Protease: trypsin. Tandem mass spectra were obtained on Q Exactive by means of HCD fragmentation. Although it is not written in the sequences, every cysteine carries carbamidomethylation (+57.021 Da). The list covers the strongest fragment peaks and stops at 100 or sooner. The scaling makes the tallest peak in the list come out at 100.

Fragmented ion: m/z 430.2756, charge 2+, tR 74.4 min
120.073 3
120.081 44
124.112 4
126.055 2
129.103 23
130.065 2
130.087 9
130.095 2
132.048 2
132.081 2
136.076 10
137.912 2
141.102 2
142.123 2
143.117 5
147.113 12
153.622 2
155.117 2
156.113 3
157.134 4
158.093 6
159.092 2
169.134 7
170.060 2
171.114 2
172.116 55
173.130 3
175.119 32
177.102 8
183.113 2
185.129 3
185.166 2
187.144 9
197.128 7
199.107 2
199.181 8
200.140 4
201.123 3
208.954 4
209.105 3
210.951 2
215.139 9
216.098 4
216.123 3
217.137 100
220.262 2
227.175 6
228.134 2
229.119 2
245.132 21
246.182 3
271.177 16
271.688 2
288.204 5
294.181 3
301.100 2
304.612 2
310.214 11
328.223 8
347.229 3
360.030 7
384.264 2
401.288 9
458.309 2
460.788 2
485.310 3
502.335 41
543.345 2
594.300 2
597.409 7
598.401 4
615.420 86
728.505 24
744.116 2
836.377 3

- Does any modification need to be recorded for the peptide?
  No, none.

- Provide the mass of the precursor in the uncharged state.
  858.537 Da [(m/z − 1.00728) × 2].

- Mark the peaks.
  {"a2": 217.137, "y5": 615.420, "y4": 502.335, "y1": 175.119, "y6": 728.505, "b2": 245.132, "y2-NH3": 271.177, "int. LLT-H2O": 310.214, "int. LT": 215.139, "int. LT-CO": 187.144, "y3": 401.288, "int. LL-CO": 199.181, "int. LLT": 328.223, "int. LT-H2O": 197.128, "y5-H2O": 597.409, "y1-NH3": 158.093, "int. LL": 227.175, "y2": 288.204, "y4-NH3": 485.310, "y3-NH3": 384.264}

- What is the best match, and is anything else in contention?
  MLLTIIR
P(correct): 0.99

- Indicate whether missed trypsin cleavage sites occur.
  None present.